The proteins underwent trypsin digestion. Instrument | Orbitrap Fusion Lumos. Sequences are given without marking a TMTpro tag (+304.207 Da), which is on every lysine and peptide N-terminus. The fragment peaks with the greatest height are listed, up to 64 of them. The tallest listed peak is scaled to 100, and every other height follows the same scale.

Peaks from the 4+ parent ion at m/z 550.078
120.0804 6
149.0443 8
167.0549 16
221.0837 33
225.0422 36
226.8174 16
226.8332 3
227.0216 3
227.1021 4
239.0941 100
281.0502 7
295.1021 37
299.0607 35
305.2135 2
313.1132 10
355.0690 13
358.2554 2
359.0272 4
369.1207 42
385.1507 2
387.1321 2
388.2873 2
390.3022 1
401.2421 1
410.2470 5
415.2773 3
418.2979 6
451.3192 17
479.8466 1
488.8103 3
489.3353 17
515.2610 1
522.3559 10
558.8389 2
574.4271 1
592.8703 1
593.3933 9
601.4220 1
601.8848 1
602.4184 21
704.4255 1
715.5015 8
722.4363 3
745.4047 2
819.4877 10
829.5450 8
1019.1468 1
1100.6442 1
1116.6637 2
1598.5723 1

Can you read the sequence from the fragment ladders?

The precursor at m/z 550.078, charge 4+, has a neutral mass of 2196.283 Da.

We read the y series from the C-terminus, starting from water plus a proton (19.018):
y1 451.3192: +432.3014 = K(+304.21)
y2 522.3559: +71.0367 = A
y3 593.3933: +71.0374 = A
y4 722.4363: +129.0430 = E
y5 819.4877: +97.0514 = P
Final y -> MH+: 1377.80 = a gap of unknown composition

b-ion series, N-terminus onward, starting at 1.007 (a proton):
b1 418.2979: +417.2906 = L/I with the terminal +304.21
b2 489.3353: +71.0374 = A
b3 602.4184: +113.0831 = L/I
b4 715.5015: +113.0831 = L/I
b5 829.5450: +114.0435 = N

Between the cleavages of b 829.5450 and y 819.4877, by the precursor mass: 549.26 = a gap of unknown composition

So far the sequence reads LALLN[gap 549.26]PEAAK, with masses in place of the unread parts. L is written for L/I.

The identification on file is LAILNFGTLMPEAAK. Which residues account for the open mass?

549.26 Da is FGTLM, whose residues add up to 549.262.
The peptide's calculated mass is 2196.284 Da.

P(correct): 99%
Ions assigned: 120.0804 -> imm(F), 305.2135 -> whole tag, 390.3022 -> a1, 401.2421 -> y5-H2O++, 410.2470 -> y5++, 418.2979 -> b1, 451.3192 -> y1, 489.3353 -> b2, 522.3559 -> y2, 574.4271 -> a3, 593.3933 -> y3, 602.4184 -> b3, 704.4255 -> y4-H2O, 715.5015 -> b4, 722.4363 -> y4, 819.4877 -> y5, 829.5450 -> b5, 1116.6637 -> b8-H2O